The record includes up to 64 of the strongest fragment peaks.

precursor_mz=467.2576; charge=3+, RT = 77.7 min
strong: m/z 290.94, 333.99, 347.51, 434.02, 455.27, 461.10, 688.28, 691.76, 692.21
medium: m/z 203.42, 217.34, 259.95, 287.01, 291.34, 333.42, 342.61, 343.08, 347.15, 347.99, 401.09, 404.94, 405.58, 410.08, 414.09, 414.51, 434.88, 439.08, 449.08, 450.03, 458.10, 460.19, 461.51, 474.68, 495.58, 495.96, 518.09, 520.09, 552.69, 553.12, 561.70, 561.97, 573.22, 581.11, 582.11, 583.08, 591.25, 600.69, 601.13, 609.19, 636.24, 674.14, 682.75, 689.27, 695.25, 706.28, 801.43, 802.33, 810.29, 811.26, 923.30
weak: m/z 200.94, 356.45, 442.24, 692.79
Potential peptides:
1. QADHFIDLLSLK (prob. 0.99)
Chemical formula: C64H102N16O19
Monoisotopic mass: 1398.7507 Da
Precursor error: +0.2 ppm
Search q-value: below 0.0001
Stretches of unproven order: D3-H4, S10-K12
Fragment assignments: 688.28 = y6 | 461.10 = p-H2O³⁺ | 347.51 = b6-H2O²⁺ | 434.02 = b4-H2O | 801.43 = y7 | 460.19 = y4 | 347.15 = y3 | 689.27 = y6 13C | 573.22 = y5 | 405.58 = b7-NH3²⁺ or b7-H2O²⁺ | 581.11 = b5-H2O | 287.01 = a3 | 810.29 = b7-NH3 | 474.68 = y8²⁺ | 600.69 = y10²⁺ | 695.25 = b6-NH3 | 434.88 = b4-H2O 13C | 802.33 = y7 13C | 414.09 = b7²⁺ | 811.26 = b7-NH3 13C | 561.70 = b10-H2O²⁺ | 636.24 = y11²⁺ | 923.30 = b8-NH3 | 442.24 = y4-H2O

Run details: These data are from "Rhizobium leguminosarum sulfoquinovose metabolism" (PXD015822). Taxon: Rhizobium cf. leguminosarum. Recorded for this sample: material: whole cell lysate; treatment: sulfoquinovose. Proteins were cut into peptides with trypsin. Instrument: LTQ Orbitrap Elite (fragmentation by CID). Low-resolution MS/MS; allow 0.5 m/z on fragment masses.